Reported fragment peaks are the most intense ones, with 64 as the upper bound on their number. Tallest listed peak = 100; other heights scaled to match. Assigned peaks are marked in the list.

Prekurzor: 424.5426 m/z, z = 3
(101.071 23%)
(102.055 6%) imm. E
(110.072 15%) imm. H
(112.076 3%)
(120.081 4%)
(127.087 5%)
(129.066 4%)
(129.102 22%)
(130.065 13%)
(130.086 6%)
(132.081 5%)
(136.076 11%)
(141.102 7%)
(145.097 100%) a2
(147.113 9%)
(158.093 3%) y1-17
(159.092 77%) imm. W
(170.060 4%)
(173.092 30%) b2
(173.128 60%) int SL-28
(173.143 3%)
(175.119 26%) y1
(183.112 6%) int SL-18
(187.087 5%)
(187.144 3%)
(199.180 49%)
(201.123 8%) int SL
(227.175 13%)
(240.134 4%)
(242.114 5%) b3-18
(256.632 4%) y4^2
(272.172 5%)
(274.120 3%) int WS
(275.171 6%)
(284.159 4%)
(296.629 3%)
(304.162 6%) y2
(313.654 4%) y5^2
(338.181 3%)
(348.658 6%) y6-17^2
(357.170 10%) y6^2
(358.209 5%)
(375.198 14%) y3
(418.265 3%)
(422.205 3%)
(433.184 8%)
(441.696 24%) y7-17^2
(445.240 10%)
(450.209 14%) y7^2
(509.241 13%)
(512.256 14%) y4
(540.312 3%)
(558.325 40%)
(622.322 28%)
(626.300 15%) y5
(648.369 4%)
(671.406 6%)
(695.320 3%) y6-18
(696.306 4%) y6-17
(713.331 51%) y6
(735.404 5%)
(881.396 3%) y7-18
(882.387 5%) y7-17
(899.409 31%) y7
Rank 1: TASLWSNHAER (99%)
Modifications: none | Calculated monoisotopic mass: 1270.6054 Da | Share of listed intensity explained: 61% | Bond coverage: 8 of 10 | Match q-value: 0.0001 | Residues whose order the peaks leave open: T1-A2, S3-L4

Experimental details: The proteins were cleaved with trypsin. The fragmentation method was HCD, and the measurements were made on Q Exactive.